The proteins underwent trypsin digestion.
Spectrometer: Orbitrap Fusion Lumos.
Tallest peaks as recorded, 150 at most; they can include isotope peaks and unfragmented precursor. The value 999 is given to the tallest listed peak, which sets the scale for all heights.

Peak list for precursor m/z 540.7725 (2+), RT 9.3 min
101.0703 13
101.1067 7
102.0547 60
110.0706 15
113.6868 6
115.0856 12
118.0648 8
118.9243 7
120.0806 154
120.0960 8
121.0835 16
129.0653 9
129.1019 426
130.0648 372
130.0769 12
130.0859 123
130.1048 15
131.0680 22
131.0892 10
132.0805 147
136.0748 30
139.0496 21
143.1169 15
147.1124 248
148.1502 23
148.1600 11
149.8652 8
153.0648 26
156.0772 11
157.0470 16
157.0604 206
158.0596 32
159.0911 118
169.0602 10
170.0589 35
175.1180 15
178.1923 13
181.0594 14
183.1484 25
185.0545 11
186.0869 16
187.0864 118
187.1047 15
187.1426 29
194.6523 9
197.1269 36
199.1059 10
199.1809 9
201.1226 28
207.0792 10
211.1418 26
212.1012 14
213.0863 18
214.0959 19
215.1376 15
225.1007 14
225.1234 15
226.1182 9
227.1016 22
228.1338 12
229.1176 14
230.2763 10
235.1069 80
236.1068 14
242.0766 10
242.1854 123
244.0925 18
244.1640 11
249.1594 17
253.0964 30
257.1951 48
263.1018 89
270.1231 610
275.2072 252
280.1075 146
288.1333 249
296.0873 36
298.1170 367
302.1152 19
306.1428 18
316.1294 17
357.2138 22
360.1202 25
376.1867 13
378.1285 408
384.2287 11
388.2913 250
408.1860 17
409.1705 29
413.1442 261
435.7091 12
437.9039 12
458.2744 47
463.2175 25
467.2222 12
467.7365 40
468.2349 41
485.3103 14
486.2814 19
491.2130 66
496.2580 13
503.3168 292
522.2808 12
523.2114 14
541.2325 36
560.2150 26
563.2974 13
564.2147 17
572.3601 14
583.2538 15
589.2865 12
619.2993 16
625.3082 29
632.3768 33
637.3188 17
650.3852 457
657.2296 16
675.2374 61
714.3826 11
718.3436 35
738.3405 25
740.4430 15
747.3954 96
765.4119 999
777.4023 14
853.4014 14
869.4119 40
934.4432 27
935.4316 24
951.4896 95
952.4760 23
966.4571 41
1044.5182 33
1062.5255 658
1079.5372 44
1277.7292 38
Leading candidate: EWDFDLKK
Estimated confidence: confident
Modified residues: none
Molecular formula: C51H73N11O15
Explained intensity: 59%
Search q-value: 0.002
Marked peaks: K immonium 101.1067 | a1 102.0547 | F immonium 120.0806 | F immonium+i 121.0835 | y1-18 129.1019 | y1-17 130.0859 | y1-17+i 131.0892 | y1 147.1124 | W immonium 159.0911 | int(DL-28) 201.1226 | int(DL) 229.1176 | int(DF-28) 235.1069 | int(LK) 242.1854 | y2-18 257.1951 | int(DF) 263.1018 | y2 275.2072 | a2 288.1333 | b2-18 298.1170 | int(WD) 302.1152 | b2 316.1294 | int(DLK) 357.2138 | int(FDL) 376.1867 | int(DFD) 378.1285 | y3 388.2913 | b3-18 413.1442 | y7-17^2 467.7365 | y7-17^2+i 468.2349 | y4-18 485.3103 | int(DFDL) 491.2130 | y4 503.3168 | b4-18 560.2150 | y5-18 632.3768 | y5 650.3852 | b5-18 675.2374 | y6-18 747.3954 | y6 765.4119 | y7 951.4896